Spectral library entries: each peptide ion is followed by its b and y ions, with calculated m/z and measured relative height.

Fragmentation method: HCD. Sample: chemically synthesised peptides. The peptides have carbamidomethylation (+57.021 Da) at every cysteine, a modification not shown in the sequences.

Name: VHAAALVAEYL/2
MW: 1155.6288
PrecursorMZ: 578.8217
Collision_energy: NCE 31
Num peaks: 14
132.102 24 y1
237.135 12 b2
295.165 80 y2
308.172 13 b3
331.703 13 b7^2
367.221 17 b8^2
379.209 12 b4
450.246 38 b5
495.245 1 y4
563.330 100 b6
662.398 96 b7
733.436 76 b8
862.478 100 b9
1025.542 5 b10

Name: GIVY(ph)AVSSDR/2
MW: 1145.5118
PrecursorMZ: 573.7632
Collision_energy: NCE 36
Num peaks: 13
171.113 41 b2
175.119 38 y1
270.181 12 b3
290.146 6 y2
377.178 16 y3
464.210 62 y4
488.710 16 y8^2
513.211 10 b4
563.278 36 y5
584.248 3 b5
634.315 79 y6
877.345 100 y7
976.414 38 y8

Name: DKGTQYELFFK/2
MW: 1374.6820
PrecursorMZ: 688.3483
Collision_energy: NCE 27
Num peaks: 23
147.113 24 y1
244.129 34 b2
294.181 40 y2
301.151 7 b3
402.198 8 b4
411.685 1 b7^2
441.250 22 y3
468.227 3 b8^2
530.257 6 b5
541.761 1 b9^2
554.334 16 y4
615.295 1 b10^2
630.835 39 y10^2
683.376 12 y5
693.320 6 b6
822.363 9 b7
846.440 23 y6
935.447 12 b8
974.498 18 y7
1075.546 17 y8
1082.515 20 b9
1132.567 100 y9
1229.584 10 b10

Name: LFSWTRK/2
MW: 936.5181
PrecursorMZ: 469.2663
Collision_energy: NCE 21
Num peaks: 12
147.113 3 y1
261.160 41 b2
303.214 2 y2
339.190 30 y5^2
348.192 7 b3
396.214 2 b6^2
404.262 8 y3
412.724 38 y6^2
590.341 14 y4
677.373 100 y5
791.420 3 b6
824.441 11 y6

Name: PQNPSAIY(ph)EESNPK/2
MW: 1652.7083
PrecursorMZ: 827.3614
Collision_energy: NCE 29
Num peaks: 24
147.113 1 y1
226.119 66 b2
244.166 27 y2
340.162 86 b3
358.208 5 y3
445.241 8 y4
524.246 5 b5
574.283 5 y5
595.283 8 b6
657.784 19 y11^2
703.326 4 y6
708.367 7 b7
714.806 14 y12^2
778.835 7 y13^2
946.355 27 y7
951.397 2 b8
1059.439 21 y8
1130.477 20 y9
1209.482 5 b10
1217.509 17 y10
1296.514 8 b11
1314.561 100 y11
1410.557 12 b12
1428.604 39 y12

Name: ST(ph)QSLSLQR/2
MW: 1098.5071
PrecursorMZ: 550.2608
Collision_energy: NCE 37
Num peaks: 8
175.119 22 y1
269.053 2 b2
303.178 12 y2
416.262 15 y3
503.294 72 y4
616.378 42 y5
703.410 100 y6
831.468 18 y7

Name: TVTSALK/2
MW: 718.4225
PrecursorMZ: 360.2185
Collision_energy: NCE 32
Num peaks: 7
147.113 40 y1
201.123 25 b2
260.197 39 y2
331.234 21 y3
418.266 21 y4
519.314 100 y5
618.382 9 y6

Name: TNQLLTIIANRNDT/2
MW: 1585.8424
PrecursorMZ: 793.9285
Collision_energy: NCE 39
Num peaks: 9
216.098 67 b2
344.156 100 b3
457.241 22 b4
690.317 13 y6
803.401 64 y7
916.485 29 y8
1017.532 81 y9
1130.616 61 y10
1243.700 21 y11

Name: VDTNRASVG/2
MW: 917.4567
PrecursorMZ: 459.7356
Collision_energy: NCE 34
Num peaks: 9
175.108 21 y2
215.103 33 b2
372.685 8 b7^2
586.294 11 b5
603.321 17 y6
657.331 8 b6
704.369 100 y7
744.363 60 b7
819.396 93 y8

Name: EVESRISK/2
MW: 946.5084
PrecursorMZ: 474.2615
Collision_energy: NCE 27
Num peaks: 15
147.113 39 y1
229.118 17 b2
234.145 22 y2
295.685 10 y5^2
347.229 4 y3
358.161 4 b3
360.206 13 y6^2
409.740 31 y7^2
503.330 4 y4
590.362 36 y5
601.294 6 b5
714.378 5 b6
719.405 100 y6
801.410 23 b7
818.473 3 y7

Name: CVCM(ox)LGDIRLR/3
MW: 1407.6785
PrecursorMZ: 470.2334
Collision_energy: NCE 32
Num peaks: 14
175.119 14 y1
260.106 12 b2
279.198 100 y4^2
288.203 5 y2
365.222 11 y6^2
420.137 5 b3
421.764 17 y7^2
495.282 17 y8^2
557.388 12 y4
567.172 2 b4
575.297 78 y9^2
624.831 11 y10^2
729.437 3 y6
842.521 2 y7